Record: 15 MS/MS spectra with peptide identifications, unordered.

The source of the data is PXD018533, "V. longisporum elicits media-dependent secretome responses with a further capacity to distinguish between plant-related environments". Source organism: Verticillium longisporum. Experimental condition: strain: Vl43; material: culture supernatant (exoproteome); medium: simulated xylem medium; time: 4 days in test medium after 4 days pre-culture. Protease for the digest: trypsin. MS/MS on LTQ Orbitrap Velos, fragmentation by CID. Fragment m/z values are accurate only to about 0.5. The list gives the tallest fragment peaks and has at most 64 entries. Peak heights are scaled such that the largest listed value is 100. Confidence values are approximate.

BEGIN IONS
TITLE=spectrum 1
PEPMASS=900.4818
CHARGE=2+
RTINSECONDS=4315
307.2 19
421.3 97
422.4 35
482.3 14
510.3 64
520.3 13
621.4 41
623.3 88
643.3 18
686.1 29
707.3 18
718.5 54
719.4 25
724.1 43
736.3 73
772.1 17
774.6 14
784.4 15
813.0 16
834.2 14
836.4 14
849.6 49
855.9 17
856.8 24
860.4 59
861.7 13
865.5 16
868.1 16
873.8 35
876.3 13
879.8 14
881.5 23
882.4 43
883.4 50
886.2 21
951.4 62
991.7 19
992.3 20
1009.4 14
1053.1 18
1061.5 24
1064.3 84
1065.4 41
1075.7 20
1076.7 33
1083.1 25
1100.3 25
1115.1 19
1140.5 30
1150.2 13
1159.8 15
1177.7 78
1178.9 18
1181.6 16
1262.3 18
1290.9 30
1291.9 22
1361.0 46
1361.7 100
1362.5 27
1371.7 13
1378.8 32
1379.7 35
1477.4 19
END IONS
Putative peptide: [Gln->pyro-Glu]-QISVVITNIIDTVNC[Carbamidomethyl]K
Est. probability: 0.99
Annotation:
307.2 → y(2)
421.3 → y(3)
422.4 → y(3)+i
482.3 → a(5)
510.3 → b(5)
520.3 → y(4)
621.4 → y(5)
623.3 → b(6)
707.3 → b(7)-17
736.3 → y(6)
849.6 → y(7)
951.4 → b(9)
1076.7 → y(9)
1177.7 → y(10)
1290.9 → y(11)
1291.9 → y(11)+i
1361.7 → b(13)-18
1362.5 → b(13)-18+i
1371.7 → y(12)-18
1379.7 → b(13)

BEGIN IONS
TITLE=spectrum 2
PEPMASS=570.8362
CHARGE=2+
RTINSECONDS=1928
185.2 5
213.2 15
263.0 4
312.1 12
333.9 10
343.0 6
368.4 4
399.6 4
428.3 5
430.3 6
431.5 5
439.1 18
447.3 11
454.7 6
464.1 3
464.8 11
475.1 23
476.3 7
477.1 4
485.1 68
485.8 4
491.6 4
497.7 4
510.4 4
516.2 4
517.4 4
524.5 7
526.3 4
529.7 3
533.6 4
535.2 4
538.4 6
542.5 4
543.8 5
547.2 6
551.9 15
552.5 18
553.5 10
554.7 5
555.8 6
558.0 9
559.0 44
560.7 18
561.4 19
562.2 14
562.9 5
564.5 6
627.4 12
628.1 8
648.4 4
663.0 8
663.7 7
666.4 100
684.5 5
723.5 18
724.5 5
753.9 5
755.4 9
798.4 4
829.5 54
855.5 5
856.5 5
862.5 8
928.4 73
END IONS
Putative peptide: IVVYPPEPVK
Est. probability: 0.90
Annotation:
185.2 → a(2)
213.2 → b(2)
312.1 → b(3)
333.9 → y(6)^2
447.3 → a(4)
464.8 → y(8)^2
475.1 → b(4)
476.3 → b(4)+i
648.4 → y(6)-18
666.4 → y(6)
798.4 → b(7)
829.5 → y(7)
928.4 → y(8)

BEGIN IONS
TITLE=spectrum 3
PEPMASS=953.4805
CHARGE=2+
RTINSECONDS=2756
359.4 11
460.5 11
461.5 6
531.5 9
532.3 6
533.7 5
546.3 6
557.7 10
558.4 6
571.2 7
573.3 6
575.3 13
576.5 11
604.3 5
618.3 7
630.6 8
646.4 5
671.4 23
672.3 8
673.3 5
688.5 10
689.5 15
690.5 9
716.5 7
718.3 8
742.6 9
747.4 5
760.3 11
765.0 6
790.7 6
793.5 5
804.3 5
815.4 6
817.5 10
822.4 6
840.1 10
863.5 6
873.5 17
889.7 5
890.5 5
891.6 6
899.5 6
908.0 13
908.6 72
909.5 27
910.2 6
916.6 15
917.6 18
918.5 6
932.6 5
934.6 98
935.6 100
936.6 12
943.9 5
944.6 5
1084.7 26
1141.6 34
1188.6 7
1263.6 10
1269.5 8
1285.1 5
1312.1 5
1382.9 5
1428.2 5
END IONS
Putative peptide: GSSYELQGPGLVNALDGTK
Est. probability: 0.90
Annotation:
604.3 → y(6)
718.3 → y(7)
747.4 → b(7)-18
817.5 → y(8)
822.4 → b(8)
944.6 → precursor-18^2
1084.7 → y(11)
1141.6 → y(12)
1188.6 → b(12)
1269.5 → y(13)
1382.9 → y(14)

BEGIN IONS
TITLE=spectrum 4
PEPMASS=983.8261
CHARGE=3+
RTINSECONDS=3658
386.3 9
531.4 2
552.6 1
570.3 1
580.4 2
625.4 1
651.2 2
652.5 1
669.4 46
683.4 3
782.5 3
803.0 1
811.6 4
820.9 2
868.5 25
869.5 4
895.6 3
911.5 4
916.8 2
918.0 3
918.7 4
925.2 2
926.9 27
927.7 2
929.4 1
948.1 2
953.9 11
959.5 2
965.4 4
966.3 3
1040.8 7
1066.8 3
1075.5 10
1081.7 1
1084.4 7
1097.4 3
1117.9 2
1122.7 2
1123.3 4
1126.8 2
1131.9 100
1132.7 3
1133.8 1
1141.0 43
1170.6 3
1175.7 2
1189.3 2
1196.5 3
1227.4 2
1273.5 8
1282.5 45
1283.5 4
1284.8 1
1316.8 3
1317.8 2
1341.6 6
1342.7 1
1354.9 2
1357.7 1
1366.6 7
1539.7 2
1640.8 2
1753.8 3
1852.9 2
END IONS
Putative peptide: AGGLGDVIC[Carbamidomethyl]QQQNPTTIVIDSLPDAPAQA
Est. probability: 0.90
Annotation:
386.3 → y(4)
570.3 → b(7)
669.4 → y(7)
683.4 → b(8)
782.5 → y(8)
820.9 → b(16)^2
868.5 → b(17)-18^2
918.0 → b(18)-18^2
926.9 → b(18)^2
1075.5 → b(21)-18^2
1131.9 → b(22)-18^2
1141.0 → b(22)^2
1196.5 → y(12)
1282.5 → b(25)^2
1341.6 → b(13)
1342.7 → b(13)+i
1366.6 → b(27)^2
1539.7 → b(15)
1640.8 → b(16)
1753.8 → b(17)
1852.9 → b(18)

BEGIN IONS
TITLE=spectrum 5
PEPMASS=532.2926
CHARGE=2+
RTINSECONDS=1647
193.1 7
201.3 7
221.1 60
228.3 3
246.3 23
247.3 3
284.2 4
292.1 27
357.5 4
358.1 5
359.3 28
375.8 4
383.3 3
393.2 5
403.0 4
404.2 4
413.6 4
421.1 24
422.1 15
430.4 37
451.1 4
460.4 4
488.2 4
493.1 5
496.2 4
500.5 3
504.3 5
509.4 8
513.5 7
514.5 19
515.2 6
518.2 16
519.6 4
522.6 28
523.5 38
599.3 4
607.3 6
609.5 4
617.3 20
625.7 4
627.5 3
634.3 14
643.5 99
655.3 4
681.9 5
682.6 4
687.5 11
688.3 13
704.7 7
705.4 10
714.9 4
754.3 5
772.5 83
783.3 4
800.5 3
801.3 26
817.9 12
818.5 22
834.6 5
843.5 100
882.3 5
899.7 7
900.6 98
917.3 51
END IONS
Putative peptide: YGAENVALVK
Est. probability: 0.99
Annotation:
193.1 → a(2)
221.1 → b(2)
228.3 → y(2)-18
246.3 → y(2)
292.1 → b(3)
359.3 → y(3)
393.2 → a(4)
421.1 → b(4)
430.4 → y(4)
518.2 → b(5)-17
523.5 → precursor-18^2
617.3 → b(6)-17
634.3 → b(6)
643.5 → y(6)
687.5 → b(7)-18
688.3 → b(7)-17
705.4 → b(7)
772.5 → y(7)
800.5 → b(8)-18
801.3 → b(8)-17
818.5 → b(8)
843.5 → y(8)
900.6 → y(9)
917.3 → b(9)

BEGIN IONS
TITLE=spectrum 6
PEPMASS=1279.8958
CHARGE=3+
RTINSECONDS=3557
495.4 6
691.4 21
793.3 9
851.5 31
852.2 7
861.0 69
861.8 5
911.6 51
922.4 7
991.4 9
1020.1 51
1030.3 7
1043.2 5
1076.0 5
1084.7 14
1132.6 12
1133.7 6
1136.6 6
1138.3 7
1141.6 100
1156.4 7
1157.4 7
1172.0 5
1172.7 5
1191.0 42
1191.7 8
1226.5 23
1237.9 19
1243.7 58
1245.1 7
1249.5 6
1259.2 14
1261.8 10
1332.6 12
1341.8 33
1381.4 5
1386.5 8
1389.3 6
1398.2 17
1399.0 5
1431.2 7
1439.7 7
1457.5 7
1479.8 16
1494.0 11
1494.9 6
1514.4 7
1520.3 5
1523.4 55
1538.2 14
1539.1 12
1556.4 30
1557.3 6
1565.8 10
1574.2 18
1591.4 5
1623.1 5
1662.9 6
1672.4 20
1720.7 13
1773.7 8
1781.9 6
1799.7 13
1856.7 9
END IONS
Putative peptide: YSVGDASISYIETAVNEGC[Carbamidomethyl]TPGSFC[Carbamidomethyl]SYAC[Carbamidomethyl]PVGYQK
Est. probability: 0.99
Annotation:
495.4 → y(4)
691.4 → y(6)
793.3 → b(8)
851.5 → y(7)
861.0 → y(15)^2
911.6 → y(16)^2
922.4 → y(8)
991.4 → y(17)^2
1020.1 → y(18)^2
1084.7 → y(19)^2
1132.6 → y(20)-18^2
1136.6 → b(22)^2
1141.6 → y(20)^2
1156.4 → b(11)
1172.7 → y(10)
1191.0 → y(21)^2
1226.5 → y(22)^2
1332.6 → y(11)
1341.8 → y(24)^2
1386.5 → b(13)
1389.3 → y(25)-18^2
1398.2 → y(25)^2
1439.7 → b(14)-18
1479.8 → y(12) or y(26)^2
1494.0 → b(28)^2
1523.4 → y(27)^2
1574.2 → b(29)^2
1672.4 → b(31)^2
1720.7 → y(15)
1781.9 → b(17)-18
1799.7 → b(17)
1856.7 → b(18)

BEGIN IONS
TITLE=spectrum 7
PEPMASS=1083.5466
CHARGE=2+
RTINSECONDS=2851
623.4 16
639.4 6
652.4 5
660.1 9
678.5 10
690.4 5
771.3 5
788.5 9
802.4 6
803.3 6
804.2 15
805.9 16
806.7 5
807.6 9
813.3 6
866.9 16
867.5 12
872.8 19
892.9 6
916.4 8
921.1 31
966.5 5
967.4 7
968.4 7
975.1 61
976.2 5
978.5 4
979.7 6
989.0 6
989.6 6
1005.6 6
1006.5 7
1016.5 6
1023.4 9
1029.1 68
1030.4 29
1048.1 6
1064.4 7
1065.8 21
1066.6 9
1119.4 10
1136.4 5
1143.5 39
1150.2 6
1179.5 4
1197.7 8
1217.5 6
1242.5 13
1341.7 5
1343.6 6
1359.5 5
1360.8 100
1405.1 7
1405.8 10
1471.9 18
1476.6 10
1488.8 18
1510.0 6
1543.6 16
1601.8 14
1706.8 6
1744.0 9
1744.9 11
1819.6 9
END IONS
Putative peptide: SQVSYIQPLGNGDAIYIGDR
Est. probability: 0.99
Annotation:
623.4 → y(5)
678.5 → b(6)
788.5 → b(7)-18
806.7 → b(7)
807.6 → y(7)
979.7 → y(9)
1016.5 → b(9)
1341.7 → b(13)-18
1343.6 → y(13)-17
1359.5 → b(13)
1360.8 → y(13)
1471.9 → y(14)-17
1488.8 → y(14)
1543.6 → b(15)
1601.8 → y(15)
1706.8 → b(16)

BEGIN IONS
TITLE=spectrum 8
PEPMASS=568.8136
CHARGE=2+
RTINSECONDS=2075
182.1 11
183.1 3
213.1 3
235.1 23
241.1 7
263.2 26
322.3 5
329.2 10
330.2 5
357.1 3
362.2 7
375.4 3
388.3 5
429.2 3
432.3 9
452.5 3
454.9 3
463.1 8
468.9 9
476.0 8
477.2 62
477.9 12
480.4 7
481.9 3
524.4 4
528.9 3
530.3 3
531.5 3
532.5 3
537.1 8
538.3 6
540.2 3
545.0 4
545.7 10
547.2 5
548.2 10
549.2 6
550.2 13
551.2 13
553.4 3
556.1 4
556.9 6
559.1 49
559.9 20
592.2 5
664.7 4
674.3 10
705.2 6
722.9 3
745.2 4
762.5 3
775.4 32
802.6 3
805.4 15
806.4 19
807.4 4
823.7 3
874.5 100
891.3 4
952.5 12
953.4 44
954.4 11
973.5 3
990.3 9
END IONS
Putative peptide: YVVTELGEVK
Est. probability: 0.99
Annotation:
235.1 → a(2)
263.2 → b(2)
357.1 → y(3)-18
362.2 → b(3)
375.4 → y(3)
432.3 → y(4)
463.1 → b(4)
592.2 → b(5)
674.3 → y(6)
762.5 → b(7)
775.4 → y(7)
874.5 → y(8)
891.3 → b(8)
990.3 → b(9)

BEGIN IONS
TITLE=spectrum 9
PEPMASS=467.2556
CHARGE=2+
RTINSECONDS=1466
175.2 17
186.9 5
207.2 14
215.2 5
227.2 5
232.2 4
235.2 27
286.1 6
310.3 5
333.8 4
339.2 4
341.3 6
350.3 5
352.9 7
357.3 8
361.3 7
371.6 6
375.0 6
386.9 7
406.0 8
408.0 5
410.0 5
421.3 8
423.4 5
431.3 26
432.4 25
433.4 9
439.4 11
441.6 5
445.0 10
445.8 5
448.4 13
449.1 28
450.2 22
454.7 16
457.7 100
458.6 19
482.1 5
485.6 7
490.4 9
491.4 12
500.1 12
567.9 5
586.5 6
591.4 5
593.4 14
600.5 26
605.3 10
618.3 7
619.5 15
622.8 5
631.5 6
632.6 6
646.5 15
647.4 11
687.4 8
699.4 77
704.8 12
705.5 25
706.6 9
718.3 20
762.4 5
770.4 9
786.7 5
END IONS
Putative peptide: YAVDQPLK
Est. probability: 0.99
Annotation:
207.2 → a(2)
235.2 → b(2)
339.2 → y(3)-18
357.3 → y(3)
431.3 → b(4)-18
449.1 → b(4)
600.5 → y(5)
699.4 → y(6)
770.4 → y(7) or b(7)-17

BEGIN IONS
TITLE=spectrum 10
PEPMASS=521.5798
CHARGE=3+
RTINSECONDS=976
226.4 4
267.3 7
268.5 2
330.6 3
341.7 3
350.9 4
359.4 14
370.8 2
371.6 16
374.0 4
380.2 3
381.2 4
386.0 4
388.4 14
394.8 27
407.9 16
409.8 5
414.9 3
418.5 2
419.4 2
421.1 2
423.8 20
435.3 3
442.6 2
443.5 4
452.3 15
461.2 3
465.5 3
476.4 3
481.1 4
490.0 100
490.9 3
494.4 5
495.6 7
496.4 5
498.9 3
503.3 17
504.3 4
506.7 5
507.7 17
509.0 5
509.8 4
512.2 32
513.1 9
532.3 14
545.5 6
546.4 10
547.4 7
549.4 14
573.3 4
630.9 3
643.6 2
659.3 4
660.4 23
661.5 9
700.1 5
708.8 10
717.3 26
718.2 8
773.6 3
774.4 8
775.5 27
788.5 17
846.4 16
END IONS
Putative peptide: KPC[Carbamidomethyl]YPEAGQNDGVK
Est. probability: 0.99
Annotation:
359.4 → y(7)^2
388.4 → b(6)^2
394.8 → y(8)^2
423.8 → b(7)^2
452.3 → b(8)^2
532.3 → y(5)
549.4 → b(4)
573.3 → b(10)^2
630.9 → b(11)^2
660.4 → y(6)
661.5 → y(6)+i
708.8 → b(13)^2 or y(13)-18^2
775.5 → b(6)
788.5 → y(8)
846.4 → b(7)

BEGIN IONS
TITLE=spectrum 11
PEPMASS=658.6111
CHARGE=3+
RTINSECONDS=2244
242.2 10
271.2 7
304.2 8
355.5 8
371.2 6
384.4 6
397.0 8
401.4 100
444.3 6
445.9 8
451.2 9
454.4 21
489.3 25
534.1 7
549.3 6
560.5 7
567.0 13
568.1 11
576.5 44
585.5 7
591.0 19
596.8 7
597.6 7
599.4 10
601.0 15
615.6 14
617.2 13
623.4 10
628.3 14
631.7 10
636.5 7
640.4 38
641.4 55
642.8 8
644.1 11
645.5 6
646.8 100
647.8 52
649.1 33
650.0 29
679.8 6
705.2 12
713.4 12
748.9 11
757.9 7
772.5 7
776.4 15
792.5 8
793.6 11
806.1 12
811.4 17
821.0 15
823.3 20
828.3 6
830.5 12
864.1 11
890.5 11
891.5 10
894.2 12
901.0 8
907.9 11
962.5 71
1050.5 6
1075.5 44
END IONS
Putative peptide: ADFGSANC[Carbamidomethyl]PFNNNNFER
Est. probability: 0.99
Annotation:
304.2 → y(2)
451.2 → y(3)
454.4 → y(7)^2
549.3 → b(6)
576.5 → y(9)^2
705.2 → b(13)^2
713.4 → y(11)^2
748.9 → y(12)^2
776.4 → y(6)-17
792.5 → y(13)^2
793.6 → y(6)
821.0 → y(14)^2
823.3 → b(8)
890.5 → y(7)-17
1050.5 → b(10)-17

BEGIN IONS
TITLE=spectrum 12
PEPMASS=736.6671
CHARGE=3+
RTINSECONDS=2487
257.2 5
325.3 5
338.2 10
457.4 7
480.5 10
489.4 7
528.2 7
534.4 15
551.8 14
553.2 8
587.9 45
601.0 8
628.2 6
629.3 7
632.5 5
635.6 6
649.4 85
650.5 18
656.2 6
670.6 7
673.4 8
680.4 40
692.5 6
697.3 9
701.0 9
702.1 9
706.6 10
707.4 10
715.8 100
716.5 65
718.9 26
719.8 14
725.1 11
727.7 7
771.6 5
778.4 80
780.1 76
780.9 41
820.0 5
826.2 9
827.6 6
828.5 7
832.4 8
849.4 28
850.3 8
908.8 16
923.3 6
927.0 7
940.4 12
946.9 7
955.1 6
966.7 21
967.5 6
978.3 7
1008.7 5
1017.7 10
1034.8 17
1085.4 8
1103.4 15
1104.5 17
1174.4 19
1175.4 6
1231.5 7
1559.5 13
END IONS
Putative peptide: SM[Oxidation]GFNC[Carbamidomethyl]LNYAGQAEPTLYR
Est. probability: 0.99
Annotation:
325.3 → y(5)^2
338.2 → y(2)
489.4 → y(8)^2
534.4 → y(4)-18
553.2 → b(5)
587.9 → b(10)^2
649.4 → y(5)
650.5 → y(5)+i
680.4 → b(12)^2
715.8 → b(13)^2
778.4 → y(6)
780.1 → b(14)^2
826.2 → b(7)
828.5 → y(14)^2
832.4 → y(7)-17
849.4 → y(7)
850.3 → y(7)+i
923.3 → b(8)-17
927.0 → b(17)-18^2
940.4 → b(8)
1017.7 → b(18)^2
1085.4 → b(9)-18
1103.4 → b(9)
1174.4 → b(10)
1175.4 → b(10)+i
1231.5 → b(11)
1559.5 → b(14)

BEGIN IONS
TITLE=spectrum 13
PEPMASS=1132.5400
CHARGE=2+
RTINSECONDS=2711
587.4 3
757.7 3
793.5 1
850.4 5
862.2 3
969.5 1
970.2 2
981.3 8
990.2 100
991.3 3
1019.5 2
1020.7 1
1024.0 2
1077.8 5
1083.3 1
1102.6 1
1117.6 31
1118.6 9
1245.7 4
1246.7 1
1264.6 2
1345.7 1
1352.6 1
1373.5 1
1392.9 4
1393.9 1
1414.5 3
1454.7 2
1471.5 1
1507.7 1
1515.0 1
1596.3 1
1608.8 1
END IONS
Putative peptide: VWPGSETDFQPGLGGGGGAGYVR
Est. probability: 0.90
Annotation:
850.4 → y(10)
990.2 → y(21)^2
1117.6 → y(13)
1118.6 → y(13)+i
1245.7 → y(14)
1246.7 → y(14)+i
1392.9 → y(15)
1393.9 → y(15)+i
1414.5 → b(13)

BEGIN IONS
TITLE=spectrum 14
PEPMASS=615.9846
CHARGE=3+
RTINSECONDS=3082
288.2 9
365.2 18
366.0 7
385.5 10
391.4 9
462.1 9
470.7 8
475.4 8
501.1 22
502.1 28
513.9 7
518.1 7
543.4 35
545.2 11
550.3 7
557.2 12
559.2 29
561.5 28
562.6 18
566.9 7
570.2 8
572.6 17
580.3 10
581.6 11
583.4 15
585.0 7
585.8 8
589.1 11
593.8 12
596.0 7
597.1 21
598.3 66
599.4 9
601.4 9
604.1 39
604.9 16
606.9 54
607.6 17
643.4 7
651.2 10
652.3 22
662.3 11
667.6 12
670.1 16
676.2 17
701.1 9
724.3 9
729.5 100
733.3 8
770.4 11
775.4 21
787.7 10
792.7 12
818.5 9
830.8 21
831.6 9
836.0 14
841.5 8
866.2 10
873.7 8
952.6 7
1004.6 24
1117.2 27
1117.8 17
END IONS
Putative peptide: VAGGYDLVGDGIWPTTPK
Est. probability: 0.90
Annotation:
365.2 → y(6)^2
543.4 → y(5)
545.2 → b(6)-18
550.3 → b(12)-18^2
559.2 → b(12)^2
585.8 → y(11)^2
643.4 → b(13)-18^2
652.3 → b(13)^2
676.2 → b(7)
701.1 → b(14)^2
729.5 → y(6)
775.4 → b(8)
841.5 → b(17)-18^2
1004.6 → b(11)
1117.8 → b(12)

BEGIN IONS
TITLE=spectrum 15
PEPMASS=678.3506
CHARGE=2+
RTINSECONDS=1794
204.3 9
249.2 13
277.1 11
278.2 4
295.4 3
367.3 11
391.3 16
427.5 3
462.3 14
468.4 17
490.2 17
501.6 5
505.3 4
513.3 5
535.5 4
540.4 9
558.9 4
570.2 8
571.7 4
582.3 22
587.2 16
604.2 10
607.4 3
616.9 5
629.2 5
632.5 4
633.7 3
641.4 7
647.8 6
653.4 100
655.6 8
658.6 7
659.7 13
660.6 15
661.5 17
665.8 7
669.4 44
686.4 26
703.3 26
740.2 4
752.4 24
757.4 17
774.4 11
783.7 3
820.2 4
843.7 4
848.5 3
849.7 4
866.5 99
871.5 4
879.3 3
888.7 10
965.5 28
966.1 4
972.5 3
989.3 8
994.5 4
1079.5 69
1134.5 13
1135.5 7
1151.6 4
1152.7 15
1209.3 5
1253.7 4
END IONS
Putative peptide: LYNVNVANTYGK
Est. probability: 0.99
Annotation:
204.3 → y(2)
249.2 → a(2)
277.1 → b(2)
367.3 → y(3)
391.3 → b(3)
462.3 → a(4)
468.4 → y(4)
490.2 → b(4)
540.4 → y(10)^2
582.3 → y(5)
587.2 → b(5)-17
604.2 → b(5)
653.4 → y(6)
669.4 → precursor-18^2
686.4 → b(6)-17
703.3 → b(6)
752.4 → y(7)
757.4 → b(7)-17
774.4 → b(7)
848.5 → y(8)-18
866.5 → y(8)
871.5 → b(8)-17
888.7 → b(8)
965.5 → y(9)
972.5 → b(9)-17
1079.5 → y(10)
1134.5 → b(10)-18
1152.7 → b(10)